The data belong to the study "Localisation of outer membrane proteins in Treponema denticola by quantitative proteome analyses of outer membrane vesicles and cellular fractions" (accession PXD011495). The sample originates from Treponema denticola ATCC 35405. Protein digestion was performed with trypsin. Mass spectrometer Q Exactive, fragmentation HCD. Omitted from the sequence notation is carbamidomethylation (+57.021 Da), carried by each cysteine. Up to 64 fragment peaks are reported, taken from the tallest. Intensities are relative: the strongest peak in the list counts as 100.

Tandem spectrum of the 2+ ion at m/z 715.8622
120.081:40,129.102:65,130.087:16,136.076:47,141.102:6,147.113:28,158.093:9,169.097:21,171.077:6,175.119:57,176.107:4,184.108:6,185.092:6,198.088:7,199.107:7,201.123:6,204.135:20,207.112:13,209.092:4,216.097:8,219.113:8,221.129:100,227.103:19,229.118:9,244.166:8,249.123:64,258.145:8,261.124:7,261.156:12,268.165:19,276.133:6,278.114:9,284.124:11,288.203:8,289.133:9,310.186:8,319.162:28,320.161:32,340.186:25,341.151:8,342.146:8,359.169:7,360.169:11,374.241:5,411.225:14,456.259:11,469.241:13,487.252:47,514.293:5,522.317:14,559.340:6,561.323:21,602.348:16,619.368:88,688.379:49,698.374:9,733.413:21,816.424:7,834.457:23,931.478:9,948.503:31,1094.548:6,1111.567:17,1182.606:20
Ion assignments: {"175.119": "y1+ +R", "288.203": "y2+ +I", "522.317": "y4+ +PH", "619.368": "y5+ +P", "733.413": "y6+ +N", "834.457": "y7+ +T", "948.503": "y8+ +N", "1111.567": "y9+ +Y", "1182.606": "y10+ +A", "249.123": "b2+ +TF", "320.161": "b3+ +A", "158.093": "y1-NH3+", "602.348": "y5-NH3+", "931.478": "y8-NH3+", "1094.548": "y9-NH3+", "221.129": "a2+", "198.088": "internal NT-H2O", "216.097": "internal NT", "219.113": "internal FA", "278.114": "internal YN", "120.081": "immonium F", "136.076": "immonium Y"}
Assignment: TFAYNTNPPHIR
Match confidence: secure, 99%
Could also be: n/a
Calculated mass: 1429.7102 Da
Precursor mass error: -0.3 ppm
Intensity explained: 51%
Bonds covered: 9 of 11
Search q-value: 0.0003
Source protein: FecR protein domain-containing protein (TDE_1985, Q73L80)
Location: 315-326
Species: Treponema denticola
Precursor neutral mass: 1429.710 Da